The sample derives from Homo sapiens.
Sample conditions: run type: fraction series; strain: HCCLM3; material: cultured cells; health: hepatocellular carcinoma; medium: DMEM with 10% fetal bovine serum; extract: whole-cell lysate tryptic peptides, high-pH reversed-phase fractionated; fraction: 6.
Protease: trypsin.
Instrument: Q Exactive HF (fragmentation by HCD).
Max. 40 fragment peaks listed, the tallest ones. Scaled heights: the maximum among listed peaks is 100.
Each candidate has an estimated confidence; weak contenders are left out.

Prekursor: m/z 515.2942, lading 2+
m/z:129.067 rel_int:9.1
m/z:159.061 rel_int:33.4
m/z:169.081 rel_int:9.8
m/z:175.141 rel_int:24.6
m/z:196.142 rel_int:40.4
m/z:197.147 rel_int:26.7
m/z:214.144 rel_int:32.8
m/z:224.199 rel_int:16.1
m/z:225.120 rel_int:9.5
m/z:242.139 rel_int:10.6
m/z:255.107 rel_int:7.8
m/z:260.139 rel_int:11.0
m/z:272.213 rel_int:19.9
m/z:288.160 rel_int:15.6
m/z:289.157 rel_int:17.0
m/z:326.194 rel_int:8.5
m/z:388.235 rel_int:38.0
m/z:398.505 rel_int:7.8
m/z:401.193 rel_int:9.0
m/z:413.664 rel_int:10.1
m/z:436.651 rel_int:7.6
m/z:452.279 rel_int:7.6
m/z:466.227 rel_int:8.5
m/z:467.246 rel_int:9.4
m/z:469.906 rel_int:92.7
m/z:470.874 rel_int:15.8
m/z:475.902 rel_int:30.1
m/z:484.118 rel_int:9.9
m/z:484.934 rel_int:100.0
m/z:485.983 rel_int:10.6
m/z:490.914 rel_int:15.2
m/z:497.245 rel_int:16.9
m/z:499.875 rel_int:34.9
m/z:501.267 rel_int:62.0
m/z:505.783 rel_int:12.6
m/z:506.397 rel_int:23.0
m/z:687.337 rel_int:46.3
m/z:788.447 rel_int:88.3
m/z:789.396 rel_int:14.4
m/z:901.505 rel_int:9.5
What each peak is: y2+ at 289.157, y3+ at 388.235, y6+ at 788.447, y7+ at 901.505, b2-NH3+ at 225.120
Possible identities:
- QLTWLVNR (high, 95%)
Mods: none
Chemical formula: C47H76N14O12
Theoretical neutral mass: 1028.5767 Da
Intensity explained: 17%
Bond coverage: 4 of 7
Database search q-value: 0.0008
Taxon: Homo sapiens
Precursor neutral mass: 1028.574 Da
Stretches of unproven order: T3-L5, N7-R8